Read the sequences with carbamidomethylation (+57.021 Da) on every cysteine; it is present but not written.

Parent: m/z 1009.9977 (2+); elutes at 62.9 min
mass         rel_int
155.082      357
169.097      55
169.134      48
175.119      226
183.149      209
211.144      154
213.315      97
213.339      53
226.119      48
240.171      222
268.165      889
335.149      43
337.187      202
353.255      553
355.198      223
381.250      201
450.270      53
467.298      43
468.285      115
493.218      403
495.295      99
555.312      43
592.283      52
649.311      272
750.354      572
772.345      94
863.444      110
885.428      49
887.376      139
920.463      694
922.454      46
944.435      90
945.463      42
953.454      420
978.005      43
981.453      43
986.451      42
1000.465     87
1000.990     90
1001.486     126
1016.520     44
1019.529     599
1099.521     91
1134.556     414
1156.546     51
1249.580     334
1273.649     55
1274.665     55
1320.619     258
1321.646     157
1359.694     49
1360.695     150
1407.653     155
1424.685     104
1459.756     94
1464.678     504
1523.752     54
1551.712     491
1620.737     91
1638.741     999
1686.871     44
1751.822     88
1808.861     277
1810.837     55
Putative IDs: {"LPGISSGSADDVGITGVGTCR": "almost certain"}
Molecular formula: C82H139N25O32S; Monoisotopic mass: 2017.9739 Da; Cleavages seen: 19 of 20; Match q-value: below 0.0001; Protein match: Uncharacterized protein (DPMN_031328, A0A9D4M2D1); Position in protein: 131-151; Organism: Dreissena polymorpha; Neutral mass: 2017.981 Da; Order not fixed by the main ion series: G18-T19
Ion assignments: 175.12 [y(1)] | 335.15 [y(2)] | 493.22 [y(4)] | 592.28 [y(5)] | 649.31 [y(6)] | 750.35 [y(7)] | 863.44 [y(8)] | 920.46 [y(9)] | 1019.53 [y(10)] | 1134.56 [y(11)] | 1249.58 [y(12)] | 1320.62 [y(13)] | 1407.65 [y(14)] | 1464.68 [y(15)] | 1551.71 [y(16)] | 1638.74 [y(17)] | 1751.82 [y(18)] | 1808.86 [y(19)] | 953.45 [y(20)²⁺] | 211.14 [b(2)] | 268.17 [b(3)] | 381.25 [b(4)] | 468.29 [b(5)] | 555.31 [b(6)] | 885.43 [b(10)] | 1000.47 [b(11)] | 1099.52 [b(12)] | 1156.55 [b(13)] | 1620.74 [y(17)-H2O] | 944.44 [y(20)-H2O²⁺] | 450.27 [b(5)-H2O] | 183.15 [a(2)] | 240.17 [a(3)] | 353.26 [a(4)] | 1000.99 [prec-H2O²⁺] | 1001.49 [prec-NH3²⁺] | 155.08 [int PG] | 355.20 [int PGIS]

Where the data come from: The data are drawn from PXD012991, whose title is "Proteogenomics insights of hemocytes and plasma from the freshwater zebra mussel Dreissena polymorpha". Origin (species): Dreissena polymorpha. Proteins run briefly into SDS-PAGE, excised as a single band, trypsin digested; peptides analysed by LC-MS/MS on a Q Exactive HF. The digest was prepared with trypsin.